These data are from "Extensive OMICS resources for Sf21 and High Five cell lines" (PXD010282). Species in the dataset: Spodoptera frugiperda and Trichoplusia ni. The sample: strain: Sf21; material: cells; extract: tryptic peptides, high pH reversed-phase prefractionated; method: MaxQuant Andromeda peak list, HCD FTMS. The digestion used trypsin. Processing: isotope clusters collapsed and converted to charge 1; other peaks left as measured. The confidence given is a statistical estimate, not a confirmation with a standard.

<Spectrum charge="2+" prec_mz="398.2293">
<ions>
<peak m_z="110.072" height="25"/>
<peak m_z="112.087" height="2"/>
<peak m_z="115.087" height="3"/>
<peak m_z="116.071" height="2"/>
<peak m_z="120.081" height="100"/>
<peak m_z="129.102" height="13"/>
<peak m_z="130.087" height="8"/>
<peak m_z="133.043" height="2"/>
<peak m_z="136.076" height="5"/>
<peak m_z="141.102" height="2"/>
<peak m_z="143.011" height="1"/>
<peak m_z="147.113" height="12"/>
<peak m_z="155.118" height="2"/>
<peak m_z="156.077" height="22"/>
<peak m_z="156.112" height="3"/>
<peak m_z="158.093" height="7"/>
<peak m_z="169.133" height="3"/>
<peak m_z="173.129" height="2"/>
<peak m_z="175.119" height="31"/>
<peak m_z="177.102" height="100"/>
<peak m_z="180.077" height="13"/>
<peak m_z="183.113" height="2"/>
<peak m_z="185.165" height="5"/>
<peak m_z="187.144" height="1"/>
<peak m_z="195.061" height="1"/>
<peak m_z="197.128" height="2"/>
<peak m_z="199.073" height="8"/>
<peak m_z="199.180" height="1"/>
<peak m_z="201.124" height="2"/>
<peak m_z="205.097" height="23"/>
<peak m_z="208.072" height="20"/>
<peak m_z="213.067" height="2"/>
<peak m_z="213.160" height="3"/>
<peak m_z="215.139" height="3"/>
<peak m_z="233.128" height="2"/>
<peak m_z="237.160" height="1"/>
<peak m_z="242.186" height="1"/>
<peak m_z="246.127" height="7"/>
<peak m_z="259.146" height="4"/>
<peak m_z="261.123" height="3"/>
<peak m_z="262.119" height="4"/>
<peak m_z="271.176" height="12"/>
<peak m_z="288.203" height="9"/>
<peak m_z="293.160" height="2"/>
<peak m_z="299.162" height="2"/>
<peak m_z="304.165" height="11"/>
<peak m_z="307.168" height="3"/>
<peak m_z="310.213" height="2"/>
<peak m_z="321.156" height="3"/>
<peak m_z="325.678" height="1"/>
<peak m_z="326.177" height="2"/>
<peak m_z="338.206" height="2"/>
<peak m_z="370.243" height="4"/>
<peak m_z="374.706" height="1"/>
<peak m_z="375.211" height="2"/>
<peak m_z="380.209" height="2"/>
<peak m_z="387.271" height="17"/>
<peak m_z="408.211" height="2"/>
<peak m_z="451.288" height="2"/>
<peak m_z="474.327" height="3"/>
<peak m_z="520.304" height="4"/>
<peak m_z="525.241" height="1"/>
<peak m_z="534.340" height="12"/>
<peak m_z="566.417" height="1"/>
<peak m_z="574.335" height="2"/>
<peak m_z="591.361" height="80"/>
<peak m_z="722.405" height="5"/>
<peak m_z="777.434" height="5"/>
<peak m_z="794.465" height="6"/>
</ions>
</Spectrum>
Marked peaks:
120.08: F immonium
177.10: a2
591.36: y5
175.12: y1
205.10: b2
387.27: y3
534.34: y4
271.18: y2-NH3
304.17: GFV internal
288.20: y2
158.09: y1-NH3
185.17: VL-CO internal
262.12: b3
370.24: y3-NH3
213.16: VL internal
574.34: y5-NH3
112.09: R-NH3 immonium
Rank 1: GFGFVLR
P(correct): 0.98
Error: +0.2 ppm
Share of listed intensity explained: 65%
Bonds covered: 5 of 6
Neutral mass: 794.444 Da
Residues whose order the peaks leave open: G1-F2